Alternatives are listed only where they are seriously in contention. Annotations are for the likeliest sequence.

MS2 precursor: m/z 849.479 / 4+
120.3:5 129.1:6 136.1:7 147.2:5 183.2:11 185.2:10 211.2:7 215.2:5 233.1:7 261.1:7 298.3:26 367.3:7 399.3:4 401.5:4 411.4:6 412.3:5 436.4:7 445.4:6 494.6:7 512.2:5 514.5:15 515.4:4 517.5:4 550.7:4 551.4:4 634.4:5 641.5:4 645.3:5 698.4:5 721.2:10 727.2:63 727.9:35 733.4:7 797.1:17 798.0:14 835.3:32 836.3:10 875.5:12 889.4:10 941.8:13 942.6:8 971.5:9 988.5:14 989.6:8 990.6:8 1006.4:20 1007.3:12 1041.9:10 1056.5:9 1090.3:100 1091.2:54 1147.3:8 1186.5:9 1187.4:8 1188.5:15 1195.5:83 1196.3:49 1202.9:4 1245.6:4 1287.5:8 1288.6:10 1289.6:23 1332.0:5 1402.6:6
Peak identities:
- 147.2: y1
- 727.9: y14^2
- 835.3: y16^2
- 1041.9: y20^2
- 1090.3: y21^2
- 727.2: y21^3
- 1195.5: y23^2
- 797.1: y23^3
- 1288.6: y25^2
- 1332.0: y26^2
- 261.1: b2
- 634.4: b6
- 733.4: b7
- 971.5: b19^2
- 129.1: y1-H2O
- 875.5: y17-H2O^2
- 721.2: y21-H2O^3
- 889.4: b9-H2O
- 233.1: a2
- 941.8: y18^2 or y9
- 988.5: b10-H2O or y29^3
- 1006.4: b10 or y19^2
- 1186.5: y23-H2O^2 or y23-NH3^2
Top candidate: IFTASNVSSVPLPAENVTITAGQRIDLAVLLGK (probable, 90%)
Formula: C152H256N40O47
Backbone bonds with an ion: 10 of 32
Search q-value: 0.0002
Measured neutral mass: 3393.887 Da
Residues whose order the peaks leave open: I1-F2, T3-N6, S9-V10, P11-L12, A14-V17, T18-I19, T20-G32

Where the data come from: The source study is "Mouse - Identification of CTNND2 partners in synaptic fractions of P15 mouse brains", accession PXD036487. The specimen is from Mus musculus. Sample details: strain: Swiss; material: brain synaptic membrane fraction; time: postnatal day 15. Proteins were cut into peptides with trypsin. Acquired on Orbitrap Fusion with HCD. Fragment tolerance: 0.5 m/z.